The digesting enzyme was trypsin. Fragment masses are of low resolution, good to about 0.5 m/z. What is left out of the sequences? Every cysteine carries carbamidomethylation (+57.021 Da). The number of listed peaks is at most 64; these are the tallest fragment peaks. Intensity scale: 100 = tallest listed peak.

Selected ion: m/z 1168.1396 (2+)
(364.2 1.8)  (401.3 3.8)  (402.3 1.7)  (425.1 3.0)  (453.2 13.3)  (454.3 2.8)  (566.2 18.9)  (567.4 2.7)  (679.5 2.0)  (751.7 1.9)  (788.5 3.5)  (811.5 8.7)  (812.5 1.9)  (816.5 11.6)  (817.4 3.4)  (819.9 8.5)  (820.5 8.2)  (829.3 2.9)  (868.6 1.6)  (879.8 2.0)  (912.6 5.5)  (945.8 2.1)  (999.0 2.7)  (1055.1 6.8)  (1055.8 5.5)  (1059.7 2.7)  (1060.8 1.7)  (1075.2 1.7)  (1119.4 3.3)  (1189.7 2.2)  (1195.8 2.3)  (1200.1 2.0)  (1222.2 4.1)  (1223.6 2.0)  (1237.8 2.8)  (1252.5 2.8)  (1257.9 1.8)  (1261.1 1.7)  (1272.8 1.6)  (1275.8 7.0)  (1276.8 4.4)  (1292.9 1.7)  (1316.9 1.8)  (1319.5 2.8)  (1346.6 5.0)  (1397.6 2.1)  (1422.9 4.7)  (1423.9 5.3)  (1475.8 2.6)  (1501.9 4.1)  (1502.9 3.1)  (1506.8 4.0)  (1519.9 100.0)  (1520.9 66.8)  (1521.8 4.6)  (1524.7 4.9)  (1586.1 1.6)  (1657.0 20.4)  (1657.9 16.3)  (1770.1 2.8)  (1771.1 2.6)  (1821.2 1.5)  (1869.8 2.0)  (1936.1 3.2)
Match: (-17.03)-QDILLLHPFESFTPVVDLLR [near certain]
PTMs: cyclisation to pyroglutamate on the N-terminus
Monoisotopic mass: 2334.2624 Da
Cleavages seen: 13 of 19
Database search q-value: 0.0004
Order not shown by the fragments: Q1-D2, P14-D17, L18-R20
Fragment matches:
1519.9  y13
1520.9  y13 M+1
1657.0  y14
566.2  b5
1657.9  y14 M+1
453.2  b4
816.5  b7
811.5  y7
819.9  y14-H2O²⁺
1275.8  y11
1055.1  y18²⁺
912.6  y8
1423.9  b12
1524.7  b13
1422.9  y12
1501.9  y13-H2O
1506.8  b13-H2O
401.3  y3
788.5  a7
817.4  b7 M+1
829.3  y14²⁺
1770.1  y15
454.3  b4 M+1
1059.7  y9
567.4  b5 M+1
999.0  y17²⁺
1771.1  y15 M+1
1189.7  b10
679.5  b6
812.5  y7 M+1